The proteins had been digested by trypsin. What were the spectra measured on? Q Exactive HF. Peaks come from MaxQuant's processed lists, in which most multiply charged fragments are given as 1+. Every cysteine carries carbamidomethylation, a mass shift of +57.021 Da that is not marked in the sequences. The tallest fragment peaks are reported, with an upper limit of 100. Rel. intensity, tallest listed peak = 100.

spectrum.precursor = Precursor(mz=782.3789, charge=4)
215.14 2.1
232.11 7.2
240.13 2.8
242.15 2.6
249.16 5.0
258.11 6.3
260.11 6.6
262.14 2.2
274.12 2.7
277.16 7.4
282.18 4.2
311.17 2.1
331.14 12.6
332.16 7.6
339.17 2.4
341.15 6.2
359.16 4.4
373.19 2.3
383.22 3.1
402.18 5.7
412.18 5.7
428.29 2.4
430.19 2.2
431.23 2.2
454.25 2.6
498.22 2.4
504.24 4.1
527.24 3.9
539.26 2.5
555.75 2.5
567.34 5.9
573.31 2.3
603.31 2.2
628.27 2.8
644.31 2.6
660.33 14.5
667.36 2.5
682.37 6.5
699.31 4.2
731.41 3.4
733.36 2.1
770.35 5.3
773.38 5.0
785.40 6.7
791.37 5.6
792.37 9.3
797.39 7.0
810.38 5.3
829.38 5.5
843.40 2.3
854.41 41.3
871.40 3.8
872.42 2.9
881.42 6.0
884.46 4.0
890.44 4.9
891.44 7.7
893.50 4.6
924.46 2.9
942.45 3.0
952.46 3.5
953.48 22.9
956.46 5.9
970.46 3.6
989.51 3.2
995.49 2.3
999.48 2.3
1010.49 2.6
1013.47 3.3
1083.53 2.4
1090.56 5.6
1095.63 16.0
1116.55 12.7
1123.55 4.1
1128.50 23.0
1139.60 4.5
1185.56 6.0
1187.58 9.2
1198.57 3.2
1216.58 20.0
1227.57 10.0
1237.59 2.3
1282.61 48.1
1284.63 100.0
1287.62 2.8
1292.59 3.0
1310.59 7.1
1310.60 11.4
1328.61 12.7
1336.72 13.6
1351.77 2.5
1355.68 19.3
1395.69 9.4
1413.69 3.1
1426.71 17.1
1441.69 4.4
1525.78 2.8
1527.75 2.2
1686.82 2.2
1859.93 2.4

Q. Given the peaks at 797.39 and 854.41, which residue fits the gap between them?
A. Gap 57.02: glycine (G), residue mass 57.02.

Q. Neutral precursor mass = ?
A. Mass (neutral) 3125.486 Da, computed as (m/z − 1.00728) × 4.

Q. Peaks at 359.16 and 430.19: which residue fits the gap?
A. That is a gap of 71.03, so it matches alanine (A) (residue mass 71.04).

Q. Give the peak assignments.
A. y_3 +HAR at 383.22, y_4 +A at 454.25, y_5 +L at 567.34, y_6 +D at 682.37, y_7 +D at 797.39, y_8 +G at 854.41, y_9 +V at 953.48, y_10 +Y at 1116.55, y_11 +A at 1187.58, y_12 +P at 1284.63, y_13 +A at 1355.68, y_14 +A at 1426.71, y_15 +V at 1525.78, y_16++ +C at 843.40, b_3 +DAA at 258.11, b_4 +T at 359.16, b_5 +A at 430.19, b_9 at 829.38, b_11 +PS at 1013.47, b_12 +D at 1128.50, b_13 +V at 1227.57, b_14 +T at 1328.61, b_15 +I at 1441.69, b_20++ at 970.46, y_17-NH3++ at 891.44, y_23-NH3++ at 1198.57, b_4-H2O at 341.15, b_5-H2O at 412.18, b_12-H2O++ at 555.75, b_14-H2O at 1310.59, a_15 at 1413.69, internal TI at 215.14, internal CV-CO at 232.11, internal AAP at 240.13, internal VAA at 242.15, internal CV at 260.11, internal IC at 274.12, internal AAPA at 311.17, internal CVA at 331.14, internal PAY at 332.16, internal CVAA at 402.18, internal PAYV at 431.23

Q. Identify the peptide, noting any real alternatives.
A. {"DAATAAGRDPSDVTICVAAPAYVGDDLAHAR": "99%"}

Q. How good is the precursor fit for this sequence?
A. The expected m/z is 782.3782, making the error +0.9 ppm.